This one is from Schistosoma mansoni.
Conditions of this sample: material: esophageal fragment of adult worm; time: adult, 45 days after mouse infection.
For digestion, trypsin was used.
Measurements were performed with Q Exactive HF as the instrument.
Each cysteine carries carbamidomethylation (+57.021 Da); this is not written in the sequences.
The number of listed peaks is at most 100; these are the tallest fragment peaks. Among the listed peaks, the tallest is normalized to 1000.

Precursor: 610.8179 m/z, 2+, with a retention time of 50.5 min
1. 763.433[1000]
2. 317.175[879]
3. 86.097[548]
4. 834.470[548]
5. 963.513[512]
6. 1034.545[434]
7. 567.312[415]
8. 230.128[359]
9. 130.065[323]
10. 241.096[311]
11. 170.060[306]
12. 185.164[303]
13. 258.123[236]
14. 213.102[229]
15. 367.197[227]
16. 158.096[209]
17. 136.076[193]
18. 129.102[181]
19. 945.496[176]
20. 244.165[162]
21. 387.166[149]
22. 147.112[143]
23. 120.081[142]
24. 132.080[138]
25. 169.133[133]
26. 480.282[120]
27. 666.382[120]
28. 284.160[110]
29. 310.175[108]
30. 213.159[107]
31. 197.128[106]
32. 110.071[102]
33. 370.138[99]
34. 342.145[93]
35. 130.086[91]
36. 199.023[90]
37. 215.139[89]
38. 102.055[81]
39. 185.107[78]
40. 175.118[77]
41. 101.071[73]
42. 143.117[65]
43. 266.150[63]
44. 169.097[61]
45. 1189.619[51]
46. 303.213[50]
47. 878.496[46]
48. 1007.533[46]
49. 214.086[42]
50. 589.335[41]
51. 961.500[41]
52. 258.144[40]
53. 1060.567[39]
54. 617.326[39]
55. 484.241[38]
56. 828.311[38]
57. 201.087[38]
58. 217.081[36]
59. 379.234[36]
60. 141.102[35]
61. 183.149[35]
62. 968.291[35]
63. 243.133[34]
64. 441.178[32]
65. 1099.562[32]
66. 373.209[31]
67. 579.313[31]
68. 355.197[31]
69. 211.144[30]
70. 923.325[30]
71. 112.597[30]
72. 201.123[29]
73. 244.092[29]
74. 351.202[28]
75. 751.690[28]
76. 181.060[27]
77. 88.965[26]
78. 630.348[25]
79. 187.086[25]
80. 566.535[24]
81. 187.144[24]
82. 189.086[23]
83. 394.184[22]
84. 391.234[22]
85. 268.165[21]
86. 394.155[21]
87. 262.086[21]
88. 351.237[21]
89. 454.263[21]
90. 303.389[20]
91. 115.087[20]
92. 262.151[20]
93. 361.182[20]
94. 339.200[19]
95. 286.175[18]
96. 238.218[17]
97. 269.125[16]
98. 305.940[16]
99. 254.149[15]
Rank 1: WAEAPVSLGYK
Assignment confidence: 99%
Mods: none | Formula: C58H85N13O16 | Bond coverage: 10 of 10 | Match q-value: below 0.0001 | Measured neutral mass: 1219.621 Da
Assignments:
ion	m/z
immonium L/I	86.10
immonium E	102.06
y(1)-H2O	129.10
y(1)-NH3	130.09
immonium Y	136.08
AP-CO internal	141.10
y(1)	147.11
AP internal	169.10
PV-CO internal	169.13
PV internal	197.13
AE internal	201.09
SL internal	201.12
a(2)	230.13
b(2)	258.12
SLG internal	258.14
APV internal	268.17
y(5)(2+)	284.16
y(2)	310.18
APVS internal	355.20
y(3)	367.20
b(3)	387.17
PVSLG internal	454.26
y(4)	480.28
y(5)	567.31
PVSLGY internal	617.33
y(6)	666.38
y(7)	763.43
y(8)	834.47
y(9)-H2O	945.50
y(9)	963.51
y(10)	1034.55